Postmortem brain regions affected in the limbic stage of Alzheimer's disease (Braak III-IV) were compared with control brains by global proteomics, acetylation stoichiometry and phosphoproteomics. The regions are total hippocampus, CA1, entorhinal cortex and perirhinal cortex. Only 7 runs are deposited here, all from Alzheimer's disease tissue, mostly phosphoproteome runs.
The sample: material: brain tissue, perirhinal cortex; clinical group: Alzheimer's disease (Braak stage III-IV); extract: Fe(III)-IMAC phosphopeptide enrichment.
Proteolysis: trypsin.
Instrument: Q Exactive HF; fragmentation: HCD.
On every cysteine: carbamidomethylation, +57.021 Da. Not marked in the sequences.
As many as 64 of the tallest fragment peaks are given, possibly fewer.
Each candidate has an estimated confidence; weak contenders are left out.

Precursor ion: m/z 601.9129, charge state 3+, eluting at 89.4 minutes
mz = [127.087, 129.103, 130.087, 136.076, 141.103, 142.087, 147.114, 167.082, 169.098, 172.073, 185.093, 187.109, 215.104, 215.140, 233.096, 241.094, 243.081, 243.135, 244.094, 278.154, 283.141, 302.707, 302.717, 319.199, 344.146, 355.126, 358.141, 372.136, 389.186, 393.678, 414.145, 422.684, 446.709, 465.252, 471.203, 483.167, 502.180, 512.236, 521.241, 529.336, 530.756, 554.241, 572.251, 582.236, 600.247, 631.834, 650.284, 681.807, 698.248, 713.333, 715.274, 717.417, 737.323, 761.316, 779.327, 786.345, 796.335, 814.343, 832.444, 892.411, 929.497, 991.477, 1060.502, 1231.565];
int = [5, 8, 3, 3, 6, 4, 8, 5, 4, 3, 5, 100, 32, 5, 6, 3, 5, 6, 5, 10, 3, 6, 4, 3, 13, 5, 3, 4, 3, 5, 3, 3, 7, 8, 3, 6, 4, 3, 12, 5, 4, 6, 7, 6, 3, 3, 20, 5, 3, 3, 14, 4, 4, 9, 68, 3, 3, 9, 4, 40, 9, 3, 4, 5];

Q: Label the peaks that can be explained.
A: a2+ = 187.109, y6+ = 779.327, y7+ = 892.411, b2+ = 215.104, y5+ = 650.284, b7-H3PO4+ = 715.274, b3+ = 344.146, y4+ = 521.241, y2+ = 278.154, b8-H3PO4+ = 814.343, y6-H2O+ = 761.316, y1+ = 147.114, y1-H2O+ = 129.103, y7++ = 446.709, internal IE = 243.135, y11-H3PO4+ = 1231.565, internal IE-CO = 215.140, internal EN = 244.094, y12-H3PO4++ = 681.807, internal EENE = 502.180, y9-H3PO4++ = 530.756, y9-H3PO4+ = 1060.502, y8+ = 991.477, internal GN = 172.073, y3-H2O+ = 389.186, y1-NH3+ = 130.087

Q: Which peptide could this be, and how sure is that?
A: DVEMGNS(ph)VIEENEMK
Assignment confidence: 99%
Lower-ranked matches: none

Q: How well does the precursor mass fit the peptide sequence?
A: The computed m/z is 601.9107; the error is therefore +3.6 ppm.

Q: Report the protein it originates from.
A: Excitatory amino acid transporter 1 (SLC1A3, P43003), residues 506 to 520.

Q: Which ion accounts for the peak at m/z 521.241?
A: Ion y4+ is the peak at m/z 521.241: the last 4 residues (NEMK), charge 1+.

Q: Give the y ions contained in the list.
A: y1, y2, y4, y5, y6, y7 and y8.